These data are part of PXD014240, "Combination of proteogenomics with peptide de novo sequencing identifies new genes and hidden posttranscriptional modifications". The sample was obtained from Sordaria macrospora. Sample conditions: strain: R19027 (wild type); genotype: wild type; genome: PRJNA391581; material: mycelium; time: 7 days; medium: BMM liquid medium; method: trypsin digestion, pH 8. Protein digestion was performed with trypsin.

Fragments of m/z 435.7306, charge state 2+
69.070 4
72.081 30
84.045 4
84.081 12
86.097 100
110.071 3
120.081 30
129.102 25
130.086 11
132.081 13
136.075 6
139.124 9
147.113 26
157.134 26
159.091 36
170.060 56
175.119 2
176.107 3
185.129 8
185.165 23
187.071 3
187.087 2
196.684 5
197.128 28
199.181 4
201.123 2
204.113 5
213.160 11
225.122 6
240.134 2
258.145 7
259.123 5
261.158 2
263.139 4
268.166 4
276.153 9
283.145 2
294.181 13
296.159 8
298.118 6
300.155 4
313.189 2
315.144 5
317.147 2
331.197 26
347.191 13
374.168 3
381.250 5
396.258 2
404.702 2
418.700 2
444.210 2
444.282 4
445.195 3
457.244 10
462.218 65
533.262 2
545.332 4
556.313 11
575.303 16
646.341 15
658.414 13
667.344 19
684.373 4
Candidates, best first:
1. [Gln->pyro-Glu]-QLAIDAEK: 99%
PTMs: cyclisation to pyroglutamate on the N-terminus | Chemical formula: C38H63N9O14 | Theoretical neutral mass: 869.4494 Da | Explained intensity: 50% | Cleavages seen: 6 of 7 | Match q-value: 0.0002 | Source protein: Translocation protein SEC62 (SMACR_01015, A0A8S8ZUW4) | Location: 33-40 | Measured neutral mass: 869.447 Da | Stretches of unproven order: Q1-L2
What each peak is:
69.070 4 unassigned
72.081 30 unassigned
84.045 4 a1
84.081 12 Imm-K-17
86.097 100 Imm-L/I
110.071 3 unassigned
120.081 30 unassigned
129.102 25 y1-18
130.086 11 y1-17
132.081 13 unassigned
136.075 6 unassigned
139.124 9 unassigned
147.113 26 y1
157.134 26 int(LA-28)
159.091 36 unassigned
170.060 56 unassigned
175.119 2 unassigned
176.107 3 unassigned
185.129 8 int(LA)
185.165 23 unassigned
187.071 3 int(DA)
187.087 2 unassigned
196.684 5 unassigned
197.128 28 a2
199.181 4 unassigned
201.123 2 unassigned
204.113 5 unassigned
213.160 11 unassigned
225.122 6 b2
240.134 2 unassigned
258.145 7 y2-18
259.123 5 unassigned
261.158 2 unassigned
263.139 4 unassigned
268.166 4 a3
276.153 9 y2
283.145 2 unassigned
294.181 13 unassigned
296.159 8 b3
298.118 6 unassigned
300.155 4 int(AID)
313.189 2 unassigned
315.144 5 unassigned
317.147 2 unassigned
331.197 26 unassigned
347.191 13 y3
374.168 3 unassigned
381.250 5 unassigned
396.258 2 unassigned
404.702 2 unassigned
418.700 2 unassigned
444.210 2 y4-18
444.282 4 unassigned
445.195 3 y4-17
457.244 10 unassigned
462.218 65 y4
533.262 2 unassigned
545.332 4 unassigned
556.313 11 unassigned
575.303 16 y5
646.341 15 y6
658.414 13 unassigned
667.344 19 unassigned
684.373 4 unassigned